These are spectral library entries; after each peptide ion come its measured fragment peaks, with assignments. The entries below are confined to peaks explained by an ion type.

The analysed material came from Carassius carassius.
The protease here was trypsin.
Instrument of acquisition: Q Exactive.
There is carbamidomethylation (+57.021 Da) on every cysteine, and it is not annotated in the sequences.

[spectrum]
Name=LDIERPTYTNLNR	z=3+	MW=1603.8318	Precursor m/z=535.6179
mz,relative abundance,assignment
175.119,23,y1
201.123,62,a2
229.118,43,b2
399.232,18,internal IER
516.287,44,y4
617.337,53,y5
680.355,26,y11-NH3++
780.395,14,y6
978.497,88,y8
1117.574,19,y9-NH3
1134.601,89,y9
1245.629,18,y10-H2O
1263.640,261,y10
1376.725,924,y11
1491.750,999,y12
ID confidence: secure, 99%

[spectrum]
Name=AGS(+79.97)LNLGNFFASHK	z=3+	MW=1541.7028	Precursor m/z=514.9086
mz,relative abundance,assignment
198.088,95,b3-H3PO4
228.132,145,internal LN
284.171,254,y2
295.158,190,y5++
371.202,264,y3
442.241,404,y4
589.311,999,y5
687.347,406,y13-H3PO4++
736.376,356,y6
907.450,516,y8
ID confidence: secure, 99%

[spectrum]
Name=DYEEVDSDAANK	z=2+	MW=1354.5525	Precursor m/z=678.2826
mz,relative abundance,assignment
241.082,32,internal EE-H2O
251.102,999,a2
259.092,129,internal EE
261.156,118,y2
279.097,373,b2
332.192,98,y3
358.160,31,internal EEV
390.132,34,b3-H2O
403.228,170,y4
408.139,165,b3
518.258,38,y5
537.185,64,b4
605.287,241,y6
720.312,758,y7
819.389,514,y8
930.417,58,y9-H2O
948.426,787,y9
1059.460,76,y10-H2O
1077.462,367,y10
ID confidence: secure, 99%

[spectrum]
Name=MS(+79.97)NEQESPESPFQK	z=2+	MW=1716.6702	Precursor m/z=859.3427
mz,relative abundance,assignment
275.170,67,y2
444.156,119,b4-H3PO4
519.293,614,y4
606.325,366,y5
701.262,154,b6-H3PO4
788.283,206,b7-H3PO4
832.417,999,y7
919.449,898,y8
1048.495,179,y9
ID confidence: secure, 99%

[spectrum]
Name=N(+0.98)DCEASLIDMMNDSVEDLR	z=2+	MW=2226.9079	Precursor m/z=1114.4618
mz,relative abundance,assignment
175.119,53,y1
231.061,12,b2
272.070,10,internal CE-H2O
276.064,15,internal DC
288.203,319,y2
290.080,96,internal CE
344.144,14,internal VED
361.116,200,internal CEA
391.091,69,b3
403.228,45,y3
405.105,12,internal DCE
448.149,13,internal CEAS
476.141,11,internal DCEA
502.118,12,b4-H2O
520.138,58,b4
532.272,71,y4
563.175,10,a5
573.164,18,b5-H2O
591.171,105,b5
631.340,18,y5
660.188,95,b6-H2O
678.200,49,b6
718.371,240,y6
773.273,197,b7-H2O
791.283,83,b7
833.403,81,y7
886.369,13,b8-H2O
904.369,56,b8
947.437,260,y8
1078.478,310,y9
1209.523,363,y10
1307.525,55,y11-NH3
1324.548,999,y11
1437.633,708,y12
1550.730,132,y13
1637.760,178,y14
1708.792,89,y15
ID confidence: secure, 99%